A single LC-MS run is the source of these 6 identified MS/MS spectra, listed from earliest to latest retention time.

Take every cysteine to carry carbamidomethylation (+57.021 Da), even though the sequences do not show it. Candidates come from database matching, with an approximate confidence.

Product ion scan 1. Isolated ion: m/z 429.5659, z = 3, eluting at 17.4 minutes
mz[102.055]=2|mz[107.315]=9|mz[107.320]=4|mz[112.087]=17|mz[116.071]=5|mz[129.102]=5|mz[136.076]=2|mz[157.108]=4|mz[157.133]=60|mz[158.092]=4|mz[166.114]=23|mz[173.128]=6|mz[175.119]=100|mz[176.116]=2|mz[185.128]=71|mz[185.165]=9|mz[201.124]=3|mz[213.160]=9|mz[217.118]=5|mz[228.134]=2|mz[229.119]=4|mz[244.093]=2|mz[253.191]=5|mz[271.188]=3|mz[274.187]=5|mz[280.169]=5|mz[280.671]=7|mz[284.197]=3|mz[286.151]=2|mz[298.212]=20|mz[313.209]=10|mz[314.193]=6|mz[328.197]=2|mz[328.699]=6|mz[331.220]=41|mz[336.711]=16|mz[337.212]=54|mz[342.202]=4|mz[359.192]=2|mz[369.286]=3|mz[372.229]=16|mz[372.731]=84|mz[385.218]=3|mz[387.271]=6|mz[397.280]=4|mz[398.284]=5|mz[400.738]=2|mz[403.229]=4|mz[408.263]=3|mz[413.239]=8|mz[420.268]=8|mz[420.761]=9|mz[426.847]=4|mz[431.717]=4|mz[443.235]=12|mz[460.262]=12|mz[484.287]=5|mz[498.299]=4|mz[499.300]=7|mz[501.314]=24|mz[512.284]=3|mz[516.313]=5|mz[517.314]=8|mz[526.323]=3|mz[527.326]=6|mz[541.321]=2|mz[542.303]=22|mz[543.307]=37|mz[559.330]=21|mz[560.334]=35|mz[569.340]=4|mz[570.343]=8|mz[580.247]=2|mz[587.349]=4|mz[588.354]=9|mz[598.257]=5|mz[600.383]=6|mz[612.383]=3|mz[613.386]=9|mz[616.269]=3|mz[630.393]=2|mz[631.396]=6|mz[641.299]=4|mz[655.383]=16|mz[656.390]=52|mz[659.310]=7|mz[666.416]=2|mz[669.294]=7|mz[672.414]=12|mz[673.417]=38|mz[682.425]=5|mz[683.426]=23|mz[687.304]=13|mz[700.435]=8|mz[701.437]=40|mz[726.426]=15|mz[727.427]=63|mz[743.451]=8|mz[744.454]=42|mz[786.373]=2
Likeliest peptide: ENRESAVNLVR
Certainty: 90%
Not ruled out: -
Calculated monoisotopic mass: 1285.6739 Da
Backbone bonds with an ion: 7 of 10
Order taken from the database: E1-N2, R3-S5
Matched peaks:
102.055 a1
112.087 immonium R-NH3
157.108 y1-H2O
158.092 y1-NH3
175.119 y1
244.093 b2
274.187 y2
387.271 y3
484.287 y4-NH3
501.314 y4
598.257 b5-H2O
600.383 y5
616.269 b5
659.310 a6
669.294 b6-H2O
687.304 b6
786.373 b7

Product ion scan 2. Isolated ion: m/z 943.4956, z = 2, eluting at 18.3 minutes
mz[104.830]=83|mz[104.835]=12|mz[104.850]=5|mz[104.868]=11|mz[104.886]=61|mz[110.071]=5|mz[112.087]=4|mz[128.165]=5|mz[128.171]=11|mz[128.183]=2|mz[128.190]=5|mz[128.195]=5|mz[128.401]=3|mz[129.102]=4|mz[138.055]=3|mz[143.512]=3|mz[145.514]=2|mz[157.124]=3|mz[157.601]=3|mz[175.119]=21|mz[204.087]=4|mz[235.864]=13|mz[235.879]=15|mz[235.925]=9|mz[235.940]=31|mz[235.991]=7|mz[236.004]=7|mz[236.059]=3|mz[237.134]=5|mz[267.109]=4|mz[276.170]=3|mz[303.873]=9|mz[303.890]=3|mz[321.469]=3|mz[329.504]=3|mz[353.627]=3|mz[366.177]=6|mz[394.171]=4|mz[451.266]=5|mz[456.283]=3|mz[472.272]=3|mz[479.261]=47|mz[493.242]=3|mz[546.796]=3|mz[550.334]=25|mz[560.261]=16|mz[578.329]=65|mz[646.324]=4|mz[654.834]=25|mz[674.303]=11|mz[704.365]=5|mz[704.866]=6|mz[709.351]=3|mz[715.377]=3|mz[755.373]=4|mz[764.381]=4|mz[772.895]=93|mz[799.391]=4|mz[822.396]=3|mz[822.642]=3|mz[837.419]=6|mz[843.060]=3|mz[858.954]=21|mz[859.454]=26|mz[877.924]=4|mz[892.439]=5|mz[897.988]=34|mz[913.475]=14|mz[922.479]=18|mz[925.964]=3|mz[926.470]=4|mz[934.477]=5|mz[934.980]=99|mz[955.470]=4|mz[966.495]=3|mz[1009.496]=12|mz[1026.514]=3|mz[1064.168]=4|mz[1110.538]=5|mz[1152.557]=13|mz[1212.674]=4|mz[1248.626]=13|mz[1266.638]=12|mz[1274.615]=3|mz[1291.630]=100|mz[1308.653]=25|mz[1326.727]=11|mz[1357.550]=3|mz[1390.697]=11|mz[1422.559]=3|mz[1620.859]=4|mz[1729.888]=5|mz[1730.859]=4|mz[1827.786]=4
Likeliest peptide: LVEHVPGQPVRNPQCR
Certainty: 99%
Not ruled out: -
Calculated monoisotopic mass: 1884.9741 Da
Backbone bonds with an ion: 8 of 15
Order taken from the database: L1-V2, P6-Q8, P9-R11, P13-C15
Matched peaks:
110.071 immonium H
112.087 immonium R-NH3
175.119 y1
237.134 internal HV
267.109 internal EH
366.177 internal VEH
451.266 a4
479.261 b4
550.334 a5
560.261 y4
578.329 b5
646.324 y11-NH3^2+
654.834 y11^2+
674.303 y5
704.365 y12^2+
704.866 y12^2+ isotope
764.381 y13-NH3^2+
772.895 y13^2+
837.419 y14^2+
934.980 precursor-NH3^2+
1009.496 y8-NH3
1026.514 y8
1212.674 b11
1291.630 y11-NH3
1308.653 y11
1326.727 b12
1390.697 y12-NH3

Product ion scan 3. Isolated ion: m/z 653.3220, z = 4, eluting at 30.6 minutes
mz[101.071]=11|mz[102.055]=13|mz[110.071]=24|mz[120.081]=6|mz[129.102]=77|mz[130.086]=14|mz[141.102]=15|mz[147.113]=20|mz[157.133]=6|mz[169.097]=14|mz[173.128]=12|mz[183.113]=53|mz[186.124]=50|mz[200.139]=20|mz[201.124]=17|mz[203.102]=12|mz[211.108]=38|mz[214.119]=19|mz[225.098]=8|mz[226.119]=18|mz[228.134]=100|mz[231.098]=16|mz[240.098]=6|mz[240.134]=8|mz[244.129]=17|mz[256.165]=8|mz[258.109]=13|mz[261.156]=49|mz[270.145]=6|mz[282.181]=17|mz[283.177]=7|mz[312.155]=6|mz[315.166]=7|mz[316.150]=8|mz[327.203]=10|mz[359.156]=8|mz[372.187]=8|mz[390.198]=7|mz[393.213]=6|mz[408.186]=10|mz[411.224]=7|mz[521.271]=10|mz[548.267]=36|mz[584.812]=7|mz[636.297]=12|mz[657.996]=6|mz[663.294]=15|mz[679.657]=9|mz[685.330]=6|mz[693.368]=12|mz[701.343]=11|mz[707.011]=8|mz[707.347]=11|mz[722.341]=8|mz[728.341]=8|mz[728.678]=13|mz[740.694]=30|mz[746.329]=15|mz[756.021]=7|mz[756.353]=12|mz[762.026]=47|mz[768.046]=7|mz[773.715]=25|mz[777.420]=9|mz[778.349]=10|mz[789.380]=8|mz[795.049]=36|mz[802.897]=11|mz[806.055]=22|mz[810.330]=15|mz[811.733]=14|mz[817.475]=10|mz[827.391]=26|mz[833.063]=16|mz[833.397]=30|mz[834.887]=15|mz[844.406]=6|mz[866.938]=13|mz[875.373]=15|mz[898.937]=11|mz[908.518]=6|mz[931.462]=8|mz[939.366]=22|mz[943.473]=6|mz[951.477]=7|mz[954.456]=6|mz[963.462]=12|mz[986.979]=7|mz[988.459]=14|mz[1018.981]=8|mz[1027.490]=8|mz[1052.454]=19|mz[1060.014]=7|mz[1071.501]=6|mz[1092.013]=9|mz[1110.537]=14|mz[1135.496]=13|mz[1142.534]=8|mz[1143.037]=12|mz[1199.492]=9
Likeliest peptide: LNVTEQEKIDKLM(+15.99)IEM(+15.99)DGTENK
Certainty: 99%
Not ruled out: -
Calculated monoisotopic mass: 2609.2564 Da
Backbone bonds with an ion: 19 of 21
Order taken from the database: D10-L12
Matched peaks:
101.071 immonium Q
102.055 immonium E
129.102 y1-H2O
130.086 y1-NH3
147.113 y1
200.139 a2
211.108 b2-NH3
228.134 b2
244.129 y2-NH3
261.156 y2
315.166 internal NVT
327.203 b3
359.156 internal TEQ
372.187 y3-H2O
390.198 y3
411.224 b4-NH3
548.267 y5
663.294 y6
685.330 y17^3+
707.347 b18^3+
728.341 y18^3+
728.678 y18^3+ isotope
746.329 y7-CH4SO
762.026 y19^3+
778.349 y13^2+
795.049 y20^3+
802.897 y14-CH4SO^2+
810.330 y7
833.063 y21^3+
833.397 y21^3+ isotope
834.887 y14^2+
866.938 y15-CH4SO^2+
875.373 y8-CH4SO
898.937 y15^2+
931.462 y16-CH4SO^2+
939.366 y8
954.456 y16-H2O^2+
963.462 y16^2+
988.459 y9-CH4SO
1018.981 y17-NH3^2+
1027.490 y17^2+
1052.454 y9
1060.014 y18-CH4SO^2+
1092.013 y18^2+
1110.537 y19-CH4SO^2+
1135.496 y10-CH4SO
1142.534 y19^2+
1143.037 y19^2+ isotope
1199.492 y10

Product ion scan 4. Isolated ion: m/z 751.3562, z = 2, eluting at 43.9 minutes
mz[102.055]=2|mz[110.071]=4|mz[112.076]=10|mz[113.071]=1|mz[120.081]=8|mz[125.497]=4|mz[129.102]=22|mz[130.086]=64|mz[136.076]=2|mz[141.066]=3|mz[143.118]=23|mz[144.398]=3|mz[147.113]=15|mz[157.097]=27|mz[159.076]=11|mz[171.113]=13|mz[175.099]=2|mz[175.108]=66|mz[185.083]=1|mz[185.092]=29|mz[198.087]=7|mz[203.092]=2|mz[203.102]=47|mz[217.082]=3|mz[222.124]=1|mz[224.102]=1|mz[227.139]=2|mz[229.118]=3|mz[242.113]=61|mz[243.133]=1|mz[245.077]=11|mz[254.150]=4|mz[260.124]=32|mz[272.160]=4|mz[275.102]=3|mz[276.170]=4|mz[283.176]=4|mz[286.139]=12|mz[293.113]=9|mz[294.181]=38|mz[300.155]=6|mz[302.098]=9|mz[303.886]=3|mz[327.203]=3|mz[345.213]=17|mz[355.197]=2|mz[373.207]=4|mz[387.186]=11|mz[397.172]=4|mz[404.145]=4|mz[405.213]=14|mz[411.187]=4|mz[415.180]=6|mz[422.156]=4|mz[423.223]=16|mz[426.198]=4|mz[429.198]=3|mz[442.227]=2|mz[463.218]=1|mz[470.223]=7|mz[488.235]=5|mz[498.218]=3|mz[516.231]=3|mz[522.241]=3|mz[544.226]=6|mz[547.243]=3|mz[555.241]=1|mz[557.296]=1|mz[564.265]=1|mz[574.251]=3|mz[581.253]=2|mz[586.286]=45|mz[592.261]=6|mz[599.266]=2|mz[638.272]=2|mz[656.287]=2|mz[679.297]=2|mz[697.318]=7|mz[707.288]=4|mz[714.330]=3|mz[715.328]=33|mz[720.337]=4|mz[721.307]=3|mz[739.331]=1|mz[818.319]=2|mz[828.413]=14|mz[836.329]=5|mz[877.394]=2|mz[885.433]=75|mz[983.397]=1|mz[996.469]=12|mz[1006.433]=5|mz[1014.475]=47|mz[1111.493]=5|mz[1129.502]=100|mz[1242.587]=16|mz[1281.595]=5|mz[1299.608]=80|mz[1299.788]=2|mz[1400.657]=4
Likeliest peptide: TTGLDEGLEYEFK
Certainty: 99%
Not ruled out: -
Calculated monoisotopic mass: 1500.6984 Da
Backbone bonds with an ion: 12 of 12
Order taken from the database: none
Matched peaks:
102.055 immonium E
120.081 immonium F
129.102 y1-H2O
130.086 y1-NH3
136.076 immonium Y
141.066 internal TG-H2O
143.118 internal GL-CO
147.113 y1
159.076 internal TG
171.113 internal GL
175.108 a2
185.092 b2-H2O
203.102 b2
217.082 internal DE-CO
229.118 internal LD
242.113 b3-H2O
243.133 internal LE
245.077 internal DE
254.150 internal TGL-H2O
260.124 b3
272.160 internal TGL
275.102 internal EY-H2O
276.170 y2-H2O
286.139 internal GLD
293.113 internal EY
294.181 y2
300.155 internal EGL
302.098 internal DEG
345.213 a4
355.197 b4-H2O
373.207 b4
387.186 internal TGLD
404.145 internal EYE-H2O
405.213 y3-H2O
415.180 internal GLDE
422.156 internal EYE
423.223 y3
429.198 internal EGLE
463.218 internal GLEY
470.223 b5-H2O
488.235 b5
586.286 y4
599.266 b6-H2O
656.287 b7-H2O
697.318 y5-H2O
715.328 y5
828.413 y6
885.433 y7
996.469 y8-H2O
1014.475 y8
1111.493 y9-H2O
1129.502 y9
1242.587 y10
1281.595 y11-H2O
1299.608 y11
1400.657 y12

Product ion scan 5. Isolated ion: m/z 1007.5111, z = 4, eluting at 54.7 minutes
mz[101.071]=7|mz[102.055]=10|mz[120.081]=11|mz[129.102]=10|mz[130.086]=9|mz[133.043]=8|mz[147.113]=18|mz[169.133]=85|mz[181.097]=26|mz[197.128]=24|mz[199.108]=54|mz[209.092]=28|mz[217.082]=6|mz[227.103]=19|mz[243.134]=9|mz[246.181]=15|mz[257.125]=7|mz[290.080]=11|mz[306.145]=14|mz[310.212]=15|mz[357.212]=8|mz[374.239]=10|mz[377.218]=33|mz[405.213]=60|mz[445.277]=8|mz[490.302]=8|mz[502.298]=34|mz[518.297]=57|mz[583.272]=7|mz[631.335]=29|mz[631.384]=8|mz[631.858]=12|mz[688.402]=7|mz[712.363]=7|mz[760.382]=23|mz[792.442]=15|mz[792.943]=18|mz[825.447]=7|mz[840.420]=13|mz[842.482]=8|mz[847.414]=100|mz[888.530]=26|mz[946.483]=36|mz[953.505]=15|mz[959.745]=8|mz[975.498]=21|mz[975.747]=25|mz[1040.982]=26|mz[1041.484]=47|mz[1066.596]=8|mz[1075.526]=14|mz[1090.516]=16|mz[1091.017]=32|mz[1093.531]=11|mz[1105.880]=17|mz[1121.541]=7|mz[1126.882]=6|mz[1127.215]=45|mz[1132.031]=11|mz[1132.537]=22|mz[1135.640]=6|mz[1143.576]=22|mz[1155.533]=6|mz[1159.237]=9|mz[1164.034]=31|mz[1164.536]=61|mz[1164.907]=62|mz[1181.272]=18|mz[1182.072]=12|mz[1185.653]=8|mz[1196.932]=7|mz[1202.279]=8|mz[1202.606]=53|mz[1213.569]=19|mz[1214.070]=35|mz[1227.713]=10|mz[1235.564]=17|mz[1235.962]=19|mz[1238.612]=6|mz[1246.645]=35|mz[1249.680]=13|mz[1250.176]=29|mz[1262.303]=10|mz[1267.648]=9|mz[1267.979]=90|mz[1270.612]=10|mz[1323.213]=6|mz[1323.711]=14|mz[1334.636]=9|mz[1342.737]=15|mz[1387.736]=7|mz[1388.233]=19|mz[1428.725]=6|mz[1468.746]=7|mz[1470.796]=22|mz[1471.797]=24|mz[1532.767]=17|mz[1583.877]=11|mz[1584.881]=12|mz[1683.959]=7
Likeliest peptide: EPPVLITRPLEDQLVM(+15.99)VGQRVEFECEVSEEGAQVK
Certainty: 99%
Not ruled out: -
Calculated monoisotopic mass: 4026.0078 Da
Backbone bonds with an ion: 18 of 34
Order taken from the database: E1-P2, P3-V4, T7-L14, G18-E24
Matched peaks:
101.071 immonium Q
102.055 a1
120.081 immonium F
129.102 y1-H2O
130.086 y1-NH3
133.043 immonium C(cam)
147.113 y1
169.133 internal PV-CO
197.128 internal PV
199.108 a2
209.092 b2-H2O
217.082 internal SE
227.103 b2
243.134 internal LE
246.181 y2
257.125 internal GAQ
290.080 internal EC
306.145 b3-H2O
310.212 internal PVL
357.212 y3-NH3
374.239 y3
405.213 b4-H2O
445.277 y4
502.298 y5
518.297 b5-H2O
583.272 internal PLEDQ
631.335 y6
631.384 b6-H2O
760.382 y7
792.442 b14-H2O^2+
792.943 b14-H2O^2+ isotope
847.414 y8
888.530 b8-H2O
946.483 y9
1040.982 y18^2+
1041.484 y18^2+ isotope
1075.526 y10
1090.516 y19^2+
1091.017 y19^2+ isotope
1126.882 y29^3+
1132.031 y20-CH4SO^2+
1132.537 y20-CH4SO^2+ isotope
1164.034 y20^2+
1164.536 y20^2+ isotope
1185.653 b21-NH3^2+
1202.279 y31^3+
1213.569 y21^2+
1214.070 y21^2+ isotope
1227.713 b11-H2O
1235.564 y11
1249.680 b22-H2O^2+
1250.176 b22-NH3^2+
1267.648 y33^3+
1323.213 b23-H2O^2+
1323.711 b23-NH3^2+
1342.737 b12-H2O
1387.736 b24-H2O^2+
1388.233 b24-NH3^2+
1470.796 b13-H2O
1471.797 b13-H2O isotope
1532.767 b26-NH3^2+
1583.877 b14-H2O
1584.881 b14-H2O isotope

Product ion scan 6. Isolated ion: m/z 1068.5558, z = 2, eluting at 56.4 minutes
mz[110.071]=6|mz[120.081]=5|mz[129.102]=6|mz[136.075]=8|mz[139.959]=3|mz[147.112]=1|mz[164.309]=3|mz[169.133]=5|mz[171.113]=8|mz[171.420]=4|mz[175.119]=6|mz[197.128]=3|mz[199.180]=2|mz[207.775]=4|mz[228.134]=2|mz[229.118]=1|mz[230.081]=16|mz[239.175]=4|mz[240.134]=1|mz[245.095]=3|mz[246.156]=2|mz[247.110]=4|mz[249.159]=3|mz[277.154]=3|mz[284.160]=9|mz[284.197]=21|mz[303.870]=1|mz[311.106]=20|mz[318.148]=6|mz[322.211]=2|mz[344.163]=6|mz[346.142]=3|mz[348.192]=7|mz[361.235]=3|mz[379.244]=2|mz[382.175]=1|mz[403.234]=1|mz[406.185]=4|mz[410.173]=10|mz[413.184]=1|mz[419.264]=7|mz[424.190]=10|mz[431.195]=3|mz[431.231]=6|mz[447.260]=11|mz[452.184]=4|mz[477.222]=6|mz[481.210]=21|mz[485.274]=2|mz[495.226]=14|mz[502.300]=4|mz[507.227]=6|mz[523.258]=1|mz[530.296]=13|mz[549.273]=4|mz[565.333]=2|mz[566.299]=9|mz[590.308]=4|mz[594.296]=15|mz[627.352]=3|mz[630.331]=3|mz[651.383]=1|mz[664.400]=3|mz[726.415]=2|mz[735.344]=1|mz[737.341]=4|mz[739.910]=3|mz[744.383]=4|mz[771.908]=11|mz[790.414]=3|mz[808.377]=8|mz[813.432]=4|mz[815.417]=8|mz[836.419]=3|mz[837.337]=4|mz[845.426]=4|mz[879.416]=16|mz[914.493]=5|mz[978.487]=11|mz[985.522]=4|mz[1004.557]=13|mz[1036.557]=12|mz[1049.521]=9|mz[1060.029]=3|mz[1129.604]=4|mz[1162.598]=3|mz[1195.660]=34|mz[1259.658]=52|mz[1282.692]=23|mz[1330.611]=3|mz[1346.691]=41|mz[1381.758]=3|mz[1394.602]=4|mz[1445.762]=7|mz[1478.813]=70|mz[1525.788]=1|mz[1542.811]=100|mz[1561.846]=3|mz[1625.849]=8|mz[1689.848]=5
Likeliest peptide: VAIYM(+15.99)PVSPLAVAAM(+15.99)LACAR
Certainty: 99%
Not ruled out: -
Calculated monoisotopic mass: 2135.0941 Da
Backbone bonds with an ion: 18 of 19
Order taken from the database: V1-A2
Matched peaks:
136.075 immonium Y
169.133 internal PV-CO
171.113 b2
175.119 y1
197.128 internal PV
245.095 internal M(+15.99)P
246.156 y2
249.159 internal IY-CO
277.154 internal IY
284.160 internal PVS
284.197 b3
311.106 internal YM(+15.99)
344.163 internal M(+15.99)PV
348.192 internal AIY
406.185 y3
419.264 a4
424.190 internal IYM(+15.99)
431.195 internal M(+15.99)PVS
447.260 b4
477.222 y4
495.226 internal AIYM(+15.99)
507.227 internal YM(+15.99)PV
530.296 b5-CH4SO
565.333 internal PVSPLA
566.299 a5
590.308 y5
594.296 b5
627.352 b6-CH4SO
630.331 y12^2+
726.415 b7-CH4SO
737.341 y6
739.910 y15-CH4SO^2+
744.383 y7-CH4SO
771.908 y15^2+
790.414 b7
808.377 y7
813.432 y16-CH4SO^2+
815.417 y8-CH4SO
836.419 y16-H2O^2+
845.426 y16^2+
879.416 y8
978.487 y9
985.522 y10-CH4SO
1036.557 precursor-CH4SO^2+
1049.521 y10
1162.598 y11
1195.660 y12-CH4SO
1259.658 y12
1282.692 y13-CH4SO
1346.691 y13
1381.758 b14-H2O
1445.762 y14
1478.813 y15-CH4SO
1525.788 y15-NH3
1542.811 y15
1625.849 y16-CH4SO
1689.848 y16

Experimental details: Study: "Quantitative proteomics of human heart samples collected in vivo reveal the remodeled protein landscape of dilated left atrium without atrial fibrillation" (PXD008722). Material from Homo sapiens was analysed. Sample details: material: right atrium biopsy; clinical group: mitral valve regurgitation; fraction: 7. The proteins underwent trypsin digestion. How were the spectra acquired? On Q Exactive, using HCD.